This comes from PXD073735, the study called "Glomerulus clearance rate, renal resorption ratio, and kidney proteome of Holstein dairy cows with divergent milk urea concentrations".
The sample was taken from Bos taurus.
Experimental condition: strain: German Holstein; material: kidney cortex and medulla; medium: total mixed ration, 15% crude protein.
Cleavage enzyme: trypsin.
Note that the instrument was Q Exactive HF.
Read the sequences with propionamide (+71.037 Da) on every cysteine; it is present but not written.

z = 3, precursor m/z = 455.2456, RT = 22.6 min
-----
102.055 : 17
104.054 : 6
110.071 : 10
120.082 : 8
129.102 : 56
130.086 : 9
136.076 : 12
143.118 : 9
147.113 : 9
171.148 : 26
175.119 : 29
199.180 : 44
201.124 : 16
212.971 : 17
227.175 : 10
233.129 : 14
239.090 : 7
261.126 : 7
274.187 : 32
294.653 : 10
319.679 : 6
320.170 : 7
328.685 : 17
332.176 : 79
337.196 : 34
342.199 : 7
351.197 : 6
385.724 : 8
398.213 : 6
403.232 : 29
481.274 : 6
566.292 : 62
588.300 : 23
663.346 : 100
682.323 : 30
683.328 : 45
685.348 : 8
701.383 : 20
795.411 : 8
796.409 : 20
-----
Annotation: 175.119 (y1); 274.187 (y2); 403.232 (y3); 566.292 (y4); 663.346 (y5); 332.176 (y5++); 129.102 (b2++); 588.300 (b5); 294.653 (b5++); 701.383 (b6); 351.197 (b6++); 102.055 (imm. E); 136.076 (imm. Y)
Proposed peptide: KKSEDLPYEVR
Confidence in the match: 0.99
PTMs: none | Formula: C60H98N16O20 | Precursor error: +0.5 ppm | Share of listed intensity explained: 55% | Bonds covered: 7 of 10 | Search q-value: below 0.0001 | From protein: Aspartoacylase (ASPA, P46446) | Protein positions: 81-91 | Species: Bos taurus